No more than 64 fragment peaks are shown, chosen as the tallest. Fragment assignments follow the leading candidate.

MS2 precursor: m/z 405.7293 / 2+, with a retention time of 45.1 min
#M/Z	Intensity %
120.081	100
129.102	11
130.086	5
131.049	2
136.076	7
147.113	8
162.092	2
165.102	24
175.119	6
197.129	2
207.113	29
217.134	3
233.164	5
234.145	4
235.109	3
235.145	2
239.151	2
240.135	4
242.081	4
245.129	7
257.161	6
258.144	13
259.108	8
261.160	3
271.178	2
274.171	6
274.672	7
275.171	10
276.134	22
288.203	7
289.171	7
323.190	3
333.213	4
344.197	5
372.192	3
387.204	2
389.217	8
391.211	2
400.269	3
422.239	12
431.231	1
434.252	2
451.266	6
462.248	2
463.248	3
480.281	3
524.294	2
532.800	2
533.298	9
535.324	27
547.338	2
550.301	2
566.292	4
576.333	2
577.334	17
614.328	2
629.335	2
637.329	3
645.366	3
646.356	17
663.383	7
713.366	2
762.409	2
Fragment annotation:
  147.113 y1
  275.171 y2
  422.239 y3
  535.324 y4
  663.383 y5
  276.134 b2
  389.217 b3
  129.102 y1-H2O
  130.086 y1-NH3
  257.161 y2-H2O
  258.144 y2-NH3
  646.356 y5-NH3
  259.108 b2-NH3
  372.192 b3-NH3
  233.164 int. LF-CO
  261.160 int. LF
  120.081 immonium F
Leading candidate: FQLFQK
Probability: 99%
Not ruled out: -
Modified residues: none
Precursor mass error: +0.6 ppm
Backbone bonds with an ion: 5 of 5
Protein: Utrophin (UTRN, P46939)
Residues: 1431-1436
Protein's organism: Homo sapiens

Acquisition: Derived from Homo sapiens. The peptides result from digestion with trypsin. Precursors were fragmented using HCD.